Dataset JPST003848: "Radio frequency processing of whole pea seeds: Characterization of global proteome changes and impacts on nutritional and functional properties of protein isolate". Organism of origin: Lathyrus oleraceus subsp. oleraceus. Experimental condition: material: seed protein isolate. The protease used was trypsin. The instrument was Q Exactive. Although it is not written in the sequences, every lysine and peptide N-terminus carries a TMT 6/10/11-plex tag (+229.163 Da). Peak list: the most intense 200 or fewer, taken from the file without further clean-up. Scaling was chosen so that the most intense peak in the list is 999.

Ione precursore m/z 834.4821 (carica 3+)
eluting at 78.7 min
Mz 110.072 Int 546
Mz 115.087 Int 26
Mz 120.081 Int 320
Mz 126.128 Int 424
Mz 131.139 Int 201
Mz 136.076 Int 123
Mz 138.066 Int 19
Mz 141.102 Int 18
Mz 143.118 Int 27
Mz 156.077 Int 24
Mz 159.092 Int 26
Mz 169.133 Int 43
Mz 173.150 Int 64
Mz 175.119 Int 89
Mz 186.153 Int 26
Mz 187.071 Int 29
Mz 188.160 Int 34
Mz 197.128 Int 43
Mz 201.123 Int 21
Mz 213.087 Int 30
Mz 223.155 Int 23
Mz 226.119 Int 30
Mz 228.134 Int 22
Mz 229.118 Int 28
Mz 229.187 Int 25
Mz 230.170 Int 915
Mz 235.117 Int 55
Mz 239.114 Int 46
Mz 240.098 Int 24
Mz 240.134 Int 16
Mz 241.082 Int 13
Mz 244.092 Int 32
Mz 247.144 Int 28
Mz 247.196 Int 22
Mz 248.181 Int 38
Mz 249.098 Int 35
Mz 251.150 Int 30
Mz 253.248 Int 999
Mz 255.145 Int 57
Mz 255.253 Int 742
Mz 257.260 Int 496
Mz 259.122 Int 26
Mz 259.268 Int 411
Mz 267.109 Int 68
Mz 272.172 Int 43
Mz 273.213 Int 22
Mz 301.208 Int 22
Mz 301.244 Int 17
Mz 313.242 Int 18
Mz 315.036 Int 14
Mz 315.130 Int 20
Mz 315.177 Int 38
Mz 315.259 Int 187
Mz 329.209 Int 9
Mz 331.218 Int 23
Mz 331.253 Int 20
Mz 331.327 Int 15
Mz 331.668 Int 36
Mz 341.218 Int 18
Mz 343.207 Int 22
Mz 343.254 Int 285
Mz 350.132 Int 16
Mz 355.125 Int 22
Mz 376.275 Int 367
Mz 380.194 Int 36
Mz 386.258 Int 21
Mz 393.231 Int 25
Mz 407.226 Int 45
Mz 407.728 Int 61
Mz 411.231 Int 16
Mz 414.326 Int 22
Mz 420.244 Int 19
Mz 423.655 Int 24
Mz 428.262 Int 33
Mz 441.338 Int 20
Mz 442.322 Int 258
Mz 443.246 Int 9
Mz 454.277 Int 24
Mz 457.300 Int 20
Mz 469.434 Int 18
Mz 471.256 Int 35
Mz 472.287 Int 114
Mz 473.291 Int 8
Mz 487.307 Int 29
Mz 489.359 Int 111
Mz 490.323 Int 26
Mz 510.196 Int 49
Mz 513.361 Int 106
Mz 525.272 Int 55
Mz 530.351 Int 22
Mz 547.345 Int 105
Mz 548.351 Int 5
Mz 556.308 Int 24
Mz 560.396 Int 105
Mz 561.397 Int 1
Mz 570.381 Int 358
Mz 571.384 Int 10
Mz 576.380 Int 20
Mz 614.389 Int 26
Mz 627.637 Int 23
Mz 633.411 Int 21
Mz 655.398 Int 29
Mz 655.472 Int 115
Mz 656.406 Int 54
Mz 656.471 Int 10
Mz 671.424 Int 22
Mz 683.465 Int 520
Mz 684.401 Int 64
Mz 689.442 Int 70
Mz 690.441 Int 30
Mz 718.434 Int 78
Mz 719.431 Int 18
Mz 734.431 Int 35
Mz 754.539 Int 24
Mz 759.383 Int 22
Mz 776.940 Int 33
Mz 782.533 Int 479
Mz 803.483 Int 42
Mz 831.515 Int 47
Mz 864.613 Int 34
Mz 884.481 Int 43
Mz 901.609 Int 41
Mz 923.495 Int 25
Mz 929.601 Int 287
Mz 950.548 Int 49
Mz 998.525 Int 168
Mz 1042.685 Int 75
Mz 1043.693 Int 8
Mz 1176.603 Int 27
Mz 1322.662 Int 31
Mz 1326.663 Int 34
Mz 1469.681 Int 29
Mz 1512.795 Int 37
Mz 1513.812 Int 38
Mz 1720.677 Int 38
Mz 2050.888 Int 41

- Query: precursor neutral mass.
  In daltons, 2500.424, from (m/z − 1.00728) × 3.

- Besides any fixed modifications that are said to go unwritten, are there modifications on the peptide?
  No modifications to list.

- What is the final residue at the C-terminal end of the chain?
  Lysine, K.

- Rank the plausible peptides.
  LVAGIVFLHEQDFNEALK
Confidence in the match: 99%
Next best: none close

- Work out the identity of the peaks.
  110.072 (imm(H)) | 120.081 (imm(F)) | 126.128 (tag reporter) | 131.139 (tag reporter) | 223.155 (int(LH-CO)) | 228.134 (int(VAG)) | 230.170 (whole tag) | 239.114 (int(HE-CO)) | 244.092 (int(QD)) | 247.144 (int(VF)) | 249.098 (int(HE-H2O)) | 251.150 (int(LH)) | 267.109 (int(HE)) | 315.130 (int(NEA)) | 315.259 (a1) | 341.218 (int(VAGI)) | 343.254 (b1) | 376.275 (y1) | 380.194 (int(LHE)) | 414.326 (a2) | 442.322 (b2) | 489.359 (y2) | 510.196 (int(HEQD)) | 513.361 (b3) | 560.396 (y3) | 561.397 (y3 13C) | 570.381 (b4) | 571.384 (b4 13C) | 655.472 (a5) | 656.471 (a5 13C) | 671.424 (y4-H2O) | 683.465 (b5) | 689.442 (y4) | 690.441 (y4 13C) | 754.539 (a6) | 782.533 (b6) | 803.483 (y5) | 901.609 (a7) | 929.601 (b7) | 950.548 (y6) | 998.525 (b16-NH3++) | 1042.685 (b8) | 1043.693 (b8 13C) | 1176.603 (y8-NH3)

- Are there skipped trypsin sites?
  None.

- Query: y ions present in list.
  y1, y2, y3, y4, y5 and y6.